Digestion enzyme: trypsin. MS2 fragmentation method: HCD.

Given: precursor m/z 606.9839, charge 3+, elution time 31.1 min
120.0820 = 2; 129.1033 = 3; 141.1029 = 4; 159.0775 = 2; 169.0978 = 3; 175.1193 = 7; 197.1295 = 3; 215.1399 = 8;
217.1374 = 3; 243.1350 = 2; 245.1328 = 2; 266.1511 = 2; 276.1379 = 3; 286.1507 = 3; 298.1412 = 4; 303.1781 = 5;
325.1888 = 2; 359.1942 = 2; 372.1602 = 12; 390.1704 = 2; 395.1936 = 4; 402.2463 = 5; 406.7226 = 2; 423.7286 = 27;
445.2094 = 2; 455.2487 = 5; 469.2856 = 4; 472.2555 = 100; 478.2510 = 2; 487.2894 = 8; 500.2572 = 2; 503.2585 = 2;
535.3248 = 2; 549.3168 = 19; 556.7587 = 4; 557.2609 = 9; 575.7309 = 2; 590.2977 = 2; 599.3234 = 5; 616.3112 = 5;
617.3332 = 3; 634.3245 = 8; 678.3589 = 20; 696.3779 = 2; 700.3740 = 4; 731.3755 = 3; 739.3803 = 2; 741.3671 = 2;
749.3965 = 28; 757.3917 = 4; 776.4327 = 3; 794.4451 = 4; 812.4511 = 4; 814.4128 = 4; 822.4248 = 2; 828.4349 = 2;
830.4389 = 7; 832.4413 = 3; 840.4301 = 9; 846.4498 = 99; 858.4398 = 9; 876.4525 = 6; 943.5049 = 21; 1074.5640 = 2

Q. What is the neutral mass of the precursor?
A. The calculation (m/z − 1.00728) × 3 returns 1817.930 Da.

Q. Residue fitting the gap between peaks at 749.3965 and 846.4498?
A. Measured gap 97.0533 versus residue mass 97.0528: a match to proline (P).

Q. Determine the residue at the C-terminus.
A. Arginine (R).

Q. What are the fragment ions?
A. 175.1193: y1, 303.1781: y2, 402.2463: y3, 549.3168: y4, 678.3589: y5, 749.3965: y6, 846.4498: y7, 423.7286: y7 2+, 943.5049: y8, 472.2555: y8 2+, 243.1350: b2, 390.1704: b3, 617.3332: b5, 876.4525: b8, 286.1507: y2-NH3, 828.4349: y7-H2O, 372.1602: b3-H2O, 500.2572: b4-H2O, 599.3234: b5-H2O, 700.3740: b6-H2O, 757.3917: b7-H2O, 812.4511: b8-CH4SO, 858.4398: b8-H2O, 478.2510: b9-H2O 2+, 814.4128: b15-NH3 2+, 215.1399: a2, 141.1029: int PA-CO, 159.0775: int TG, 169.0978: int PA, 266.1511: int PPA, 276.1379: int M(+15.99)K, 298.1412: int PAE, 359.1942: int VTGT, 395.1936: int PPAE, 445.2094: int PAEF, 120.0820: imm F

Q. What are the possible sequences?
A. EIM(+15.99)KVTGTPPAEFVQR
Confidence: confident
Competing matches: none close

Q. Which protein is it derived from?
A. Mitogen-activated protein kinase 12 (MAPK12, P53778), residues 237 to 252.